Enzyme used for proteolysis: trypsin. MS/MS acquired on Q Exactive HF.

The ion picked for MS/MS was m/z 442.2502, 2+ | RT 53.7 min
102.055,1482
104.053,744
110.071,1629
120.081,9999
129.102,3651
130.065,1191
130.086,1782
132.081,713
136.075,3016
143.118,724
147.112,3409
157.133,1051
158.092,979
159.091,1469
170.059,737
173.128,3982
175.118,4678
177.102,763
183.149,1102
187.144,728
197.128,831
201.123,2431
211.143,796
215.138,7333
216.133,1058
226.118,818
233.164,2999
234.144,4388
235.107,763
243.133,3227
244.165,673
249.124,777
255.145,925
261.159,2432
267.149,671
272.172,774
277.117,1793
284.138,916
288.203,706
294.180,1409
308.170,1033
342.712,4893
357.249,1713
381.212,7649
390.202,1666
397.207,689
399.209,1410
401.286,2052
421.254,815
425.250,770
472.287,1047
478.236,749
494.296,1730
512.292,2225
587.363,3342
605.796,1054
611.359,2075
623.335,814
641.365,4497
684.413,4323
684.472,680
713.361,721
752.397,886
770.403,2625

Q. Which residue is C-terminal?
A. Lysine (K).

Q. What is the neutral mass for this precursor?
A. With 1.00728 as the proton mass, (m/z − 1.00728) × 2 = 882.486 Da.

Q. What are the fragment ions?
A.
102.055 → imm. E
120.081 → imm. F
129.102 → y1-H2O
130.086 → y1-NH3
147.112 → y1
215.138 → a2
216.133 → y2-H2O
234.144 → y2
243.133 → b2
381.212 → y3
390.202 → b3
494.296 → y4
641.365 → y5
752.397 → y6-H2O
770.403 → y6

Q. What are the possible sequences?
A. IEFIFSK
Confidence: high, 99%